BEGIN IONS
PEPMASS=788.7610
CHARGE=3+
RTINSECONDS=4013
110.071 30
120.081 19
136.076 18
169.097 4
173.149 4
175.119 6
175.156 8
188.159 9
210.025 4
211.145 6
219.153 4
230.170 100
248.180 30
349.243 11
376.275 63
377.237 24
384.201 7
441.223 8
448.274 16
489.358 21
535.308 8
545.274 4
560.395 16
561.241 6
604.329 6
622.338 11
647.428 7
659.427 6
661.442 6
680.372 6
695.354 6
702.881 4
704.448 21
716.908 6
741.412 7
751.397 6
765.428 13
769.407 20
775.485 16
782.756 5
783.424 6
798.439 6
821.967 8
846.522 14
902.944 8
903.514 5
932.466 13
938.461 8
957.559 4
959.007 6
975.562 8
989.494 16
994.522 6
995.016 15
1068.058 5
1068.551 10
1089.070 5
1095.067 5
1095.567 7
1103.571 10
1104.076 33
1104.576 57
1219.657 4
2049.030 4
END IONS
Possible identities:
  [TMT6plex]-FASSFYGPFREAAGSALK[TMT6plex] (99%)
Modified residues: a TMT 6/10/11-plex tag on the N-terminus and a TMT 6/10/11-plex tag on K18; Formula: C105[13C]8H168N24[15N]2O29; Monoisotopic mass: 2363.2680 Da; Error: -2.9 ppm; Share of listed intensity explained: 61%; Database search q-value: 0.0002; Precursor neutral mass: 2363.261 Da
Explained peaks:
y(1) +K[TMT6plex]	376.275
y(2) +L	489.358
y(3) +A	560.395
y(4) +S	647.428
y(5) +G	704.448
y(6) +A	775.485
y(7) +A	846.522
y(8) +E	975.562
y(12)++	716.908
y(13)++ +Y	798.439
y(16)++ +SSF	959.007
y(17)++ +A	994.522
b(1) +[TMT6plex]-F	377.237
b(2) +A	448.274
b(3) +S	535.308
b(4) +S	622.338
b(5) +F	769.407
b(6) +Y	932.466
b(7) +G	989.494
b(10)++ +PFR	695.354
b(15)++	902.944
b(16)++ +A	938.461
y(8)-H2O	957.559
b(4)-H2O	604.329
b(5)-H2O	751.397
a(1)	349.243
a(5)	741.412
precursor-H2O+++	782.756
immonium F	120.081
immonium Y	136.076
intact tag	230.170
y(17)++ iso1	995.016

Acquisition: For digestion, trypsin was used.